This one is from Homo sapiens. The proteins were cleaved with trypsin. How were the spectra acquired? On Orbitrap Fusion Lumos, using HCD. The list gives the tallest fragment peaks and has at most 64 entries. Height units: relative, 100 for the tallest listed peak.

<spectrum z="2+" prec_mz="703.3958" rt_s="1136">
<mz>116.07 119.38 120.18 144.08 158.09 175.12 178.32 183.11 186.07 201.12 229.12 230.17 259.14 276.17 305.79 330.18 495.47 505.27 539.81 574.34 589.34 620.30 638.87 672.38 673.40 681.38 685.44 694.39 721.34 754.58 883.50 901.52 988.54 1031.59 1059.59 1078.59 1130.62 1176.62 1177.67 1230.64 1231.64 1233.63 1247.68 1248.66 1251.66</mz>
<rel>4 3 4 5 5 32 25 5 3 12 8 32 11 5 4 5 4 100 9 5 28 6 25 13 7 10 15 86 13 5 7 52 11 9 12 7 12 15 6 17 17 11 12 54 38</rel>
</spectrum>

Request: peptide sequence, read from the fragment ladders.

Since the precursor at m/z 703.3958 has charge 2+, its neutral mass is 1404.777 Da.

With water plus a proton (19.018) as the starting point, the y ladder from the C-terminus reads:
y1 175.12: +156.10 = R
y2 276.17: +101.05 = T
y? 505.27: +229.10 = a mass that would fit Q + T
y? 620.30: +115.03 = D
y? 721.34: +101.04 = T
y? 1078.59: +357.25 = K(+229.16)
y? 1177.67: +99.08 = V
MH+ minus the last y ion: 228.11 = a mass that would fit D + L/I, or E + V

Stepping through the b ions from the N-terminus, beginning from a proton (1.007):
b2 229.12: +228.11 = a mass that would fit D + L/I, or E + V, or M + P
b4 685.44: +456.32 = a mass that would fit K(+229.16) + V
b6 901.52: +216.08 = a mass that would fit D + T, or E + S
b7 988.54: +87.02 = S
b8 1059.59: +71.05 = A
b9 1130.62: +71.03 = A
Difference between MH+ less water and the last b ion: 257.15 = a mass that would fit R + T

Putting the steps together: [228.11 Da]VK[+229.1629]TDSAATR. This is not a full sequence.

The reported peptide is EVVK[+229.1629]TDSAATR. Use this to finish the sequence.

The gap of 228.11 is EV, calculated 228.111.
Total: 1404.778 Da calculated, 1404.777 Da from the precursor.

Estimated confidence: near certain, 99%
Ions assigned: 158.09 -> y1-NH3+; 175.12 -> y1+; 201.12 -> a2+; 229.12 -> b2+; 230.17 -> cleaved tag; 259.14 -> y2-NH3+; 276.17 -> y2+; 330.18 -> y3-NH3+; 505.27 -> y5+; 539.81 -> y8++; 589.34 -> y9++; 620.30 -> y6+; 638.87 -> y10++; 673.40 -> VK[+229.1629]TD internal; 685.44 -> b4+; 694.39 -> precursor-H2O++; 721.34 -> y7+; 883.50 -> b6-H2O+; 901.52 -> b6+; 988.54 -> b7+; 1031.59 -> a8+; 1059.59 -> b8+; 1078.59 -> y8+; 1130.62 -> b9+; 1177.67 -> y9+